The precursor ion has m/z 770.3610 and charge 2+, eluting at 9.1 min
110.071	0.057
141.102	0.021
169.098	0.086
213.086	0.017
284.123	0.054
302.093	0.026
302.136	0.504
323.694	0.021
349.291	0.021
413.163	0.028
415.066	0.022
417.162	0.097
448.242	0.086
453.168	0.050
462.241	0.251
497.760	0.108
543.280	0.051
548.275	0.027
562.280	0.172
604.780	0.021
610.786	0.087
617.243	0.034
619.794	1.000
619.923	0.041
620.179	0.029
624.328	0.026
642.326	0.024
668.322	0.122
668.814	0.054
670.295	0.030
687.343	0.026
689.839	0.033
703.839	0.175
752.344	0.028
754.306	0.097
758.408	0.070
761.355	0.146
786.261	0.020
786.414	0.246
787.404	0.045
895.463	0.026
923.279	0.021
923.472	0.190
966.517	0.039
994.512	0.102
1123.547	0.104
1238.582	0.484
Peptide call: LSARDSGVHAEDPAD (prob. 99%)
Modified residues: none | Calculated mass: 1538.6961 Da | Mass error: +7.4 ppm | Share of listed intensity explained: 85% | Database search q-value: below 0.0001 | Source protein: Putative regulatory protein DEACI_0134 (DEACI_0134, A0A8S0WQS7) | Protein positions: 77-91 | Precursor neutral mass: 1538.707 Da | Order taken from the database: L1-S2, A3-G7
Annotation: 302.136 is y3 +PAD, 417.162 is y4 +D, 617.243 is y6 +AE, 754.306 is y7 +H, 670.295 is y13²⁺, 687.343 is b7, 786.414 is b8 +V, 923.472 is b9 +H, 462.241 is b9²⁺, 994.512 is b10 +A, 497.760 is b10²⁺, 1123.547 is b11 +E, 562.280 is b11²⁺, 1238.582 is b12 +D, 619.794 is b12²⁺, 668.322 is b13²⁺ +P, 703.839 is b14²⁺ +A, 284.123 is y3-H2O, 610.786 is b12-H2O²⁺, 966.517 is a10, 761.355 is parent-H2O²⁺, 141.102 is PA-CO internal, 169.098 is PA internal, 213.086 is DP internal, 110.071 is imm H

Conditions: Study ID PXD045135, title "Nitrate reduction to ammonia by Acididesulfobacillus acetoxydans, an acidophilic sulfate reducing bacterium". Sample origin: Acididesulfobacillus acetoxydans. Digestion: trypsin. Recorded with HCD fragmentation (instrument: Orbitrap Exploris 480).